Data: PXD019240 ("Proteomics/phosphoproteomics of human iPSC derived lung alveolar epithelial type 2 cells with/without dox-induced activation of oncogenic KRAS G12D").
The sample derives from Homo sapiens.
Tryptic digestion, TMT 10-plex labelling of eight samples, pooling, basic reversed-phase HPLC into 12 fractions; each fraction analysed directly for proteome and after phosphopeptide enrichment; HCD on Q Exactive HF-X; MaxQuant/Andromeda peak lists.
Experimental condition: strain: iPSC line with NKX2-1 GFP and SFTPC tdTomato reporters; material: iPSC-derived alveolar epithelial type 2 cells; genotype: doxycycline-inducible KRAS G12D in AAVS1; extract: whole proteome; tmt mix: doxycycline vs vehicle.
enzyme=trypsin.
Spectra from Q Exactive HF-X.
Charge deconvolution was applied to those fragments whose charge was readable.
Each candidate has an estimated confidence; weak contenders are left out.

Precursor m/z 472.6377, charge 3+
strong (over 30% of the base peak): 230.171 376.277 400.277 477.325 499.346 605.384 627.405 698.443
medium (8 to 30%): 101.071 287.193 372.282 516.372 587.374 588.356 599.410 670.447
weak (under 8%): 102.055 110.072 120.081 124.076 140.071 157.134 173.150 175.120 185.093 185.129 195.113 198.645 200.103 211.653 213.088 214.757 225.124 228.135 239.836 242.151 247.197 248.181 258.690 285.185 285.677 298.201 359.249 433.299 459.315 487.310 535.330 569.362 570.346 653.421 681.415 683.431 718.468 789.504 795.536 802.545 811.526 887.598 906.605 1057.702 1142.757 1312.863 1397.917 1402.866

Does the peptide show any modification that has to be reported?
Yes, record a TMT 6/10/11-plex tag on the N-terminus and a TMT 6/10/11-plex tag on K9.

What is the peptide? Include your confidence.
* [TMT6plex]-GLVQALQTK[TMT6plex] | high

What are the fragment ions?
376.28 (y1), 477.33 (y2), 605.38 (y3), 718.47 (y4), 789.50 (y5), 287.19 (b1), 400.28 (b2), 499.35 (b3), 627.41 (b4), 698.44 (b5), 811.53 (b6), 359.25 (y1-NH3), 459.32 (y2-H2O), 587.37 (y3-H2O), 588.36 (y3-NH3), 681.42 (b5-NH3), 372.28 (a2), 599.41 (a4), 670.45 (a5), 157.13 (internal AL-CO), 185.13 (internal AL), 200.10 (internal QA), 228.14 (internal VQ), 242.15 (internal LQ), 101.07 (Q immonium), 230.17 (intact tag)

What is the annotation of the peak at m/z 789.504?
Peak at m/z 789.504, assigned y5: the last 5 residues (ALQTK), charge 1+.

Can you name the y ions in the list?
y1, y2, y3, y4 and y5.

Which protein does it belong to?
Fatty acid synthase (FASN, P49327), residues 1143 to 1151.

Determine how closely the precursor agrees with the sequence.
The error is -0.1 ppm, given a calculated m/z of 472.6377.